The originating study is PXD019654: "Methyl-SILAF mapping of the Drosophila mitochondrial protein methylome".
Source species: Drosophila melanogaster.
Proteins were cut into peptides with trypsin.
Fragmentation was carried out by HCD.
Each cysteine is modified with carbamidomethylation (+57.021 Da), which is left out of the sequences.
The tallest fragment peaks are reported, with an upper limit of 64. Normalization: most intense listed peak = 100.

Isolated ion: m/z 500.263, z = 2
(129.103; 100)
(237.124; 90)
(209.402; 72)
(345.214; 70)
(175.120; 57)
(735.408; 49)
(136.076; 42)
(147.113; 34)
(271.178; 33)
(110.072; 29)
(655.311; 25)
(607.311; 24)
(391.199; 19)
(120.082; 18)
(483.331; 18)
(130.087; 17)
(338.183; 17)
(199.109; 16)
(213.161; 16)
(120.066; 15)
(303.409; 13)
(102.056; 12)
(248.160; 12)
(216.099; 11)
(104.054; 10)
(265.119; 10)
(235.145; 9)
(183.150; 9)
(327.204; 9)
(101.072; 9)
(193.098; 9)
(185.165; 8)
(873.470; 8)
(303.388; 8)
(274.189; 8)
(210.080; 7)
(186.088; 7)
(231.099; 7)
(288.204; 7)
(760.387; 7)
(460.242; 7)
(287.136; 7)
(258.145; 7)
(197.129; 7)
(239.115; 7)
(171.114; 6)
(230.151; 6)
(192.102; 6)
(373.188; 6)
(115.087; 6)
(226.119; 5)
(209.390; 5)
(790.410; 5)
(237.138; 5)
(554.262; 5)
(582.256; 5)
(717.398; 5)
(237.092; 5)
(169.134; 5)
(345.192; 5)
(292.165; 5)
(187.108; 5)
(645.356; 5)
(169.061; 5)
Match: TYKFDPTK [near certain]
Modified residues: none; Monoisotopic mass: 998.5073 Da; Explained intensity: 51%; Backbone bonds with an ion: 6 of 7; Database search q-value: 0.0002; From protein: BcDNA.GH02220 (OXA1L, Q9Y171); Position in protein: 413-420; Species: Drosophila melanogaster; Observed mass: 998.511 Da; Residues whose order the peaks leave open: T1-Y2
Peak assignments:
(129.103; 100) = y1-H2O
(237.124; 90) = a2
(209.402; 72) = unknown
(345.214; 70) = y3
(175.120; 57) = unknown
(735.408; 49) = y6
(136.076; 42) = Y immonium
(147.113; 34) = y1
(271.178; 33) = unknown
(110.072; 29) = unknown
(655.311; 25) = b5
(607.311; 24) = y5
(391.199; 19) = internal KFD
(120.082; 18) = F immonium
(483.331; 18) = unknown
(130.087; 17) = y1-NH3
(338.183; 17) = unknown
(199.109; 16) = unknown
(213.161; 16) = unknown
(120.066; 15) = unknown
(303.409; 13) = unknown
(102.056; 12) = unknown
(248.160; 12) = y2
(216.099; 11) = unknown
(104.054; 10) = unknown
(265.119; 10) = b2
(235.145; 9) = unknown
(183.150; 9) = unknown
(327.204; 9) = y3-H2O
(101.072; 9) = unknown
(193.098; 9) = unknown
(185.165; 8) = unknown
(873.470; 8) = unknown
(303.388; 8) = unknown
(274.189; 8) = unknown
(210.080; 7) = unknown
(186.088; 7) = unknown
(231.099; 7) = unknown
(288.204; 7) = unknown
(760.387; 7) = unknown
(460.242; 7) = y4
(287.136; 7) = unknown
(258.145; 7) = unknown
(197.129; 7) = unknown
(239.115; 7) = unknown
(171.114; 6) = unknown
(230.151; 6) = y2-H2O
(192.102; 6) = unknown
(373.188; 6) = unknown
(115.087; 6) = unknown
(226.119; 5) = unknown
(209.390; 5) = unknown
(790.410; 5) = unknown
(237.138; 5) = unknown
(554.262; 5) = internal YKFD
(582.256; 5) = unknown
(717.398; 5) = y6-H2O
(237.092; 5) = unknown
(169.134; 5) = unknown
(345.192; 5) = unknown
(292.165; 5) = unknown
(187.108; 5) = unknown
(645.356; 5) = unknown
(169.061; 5) = unknown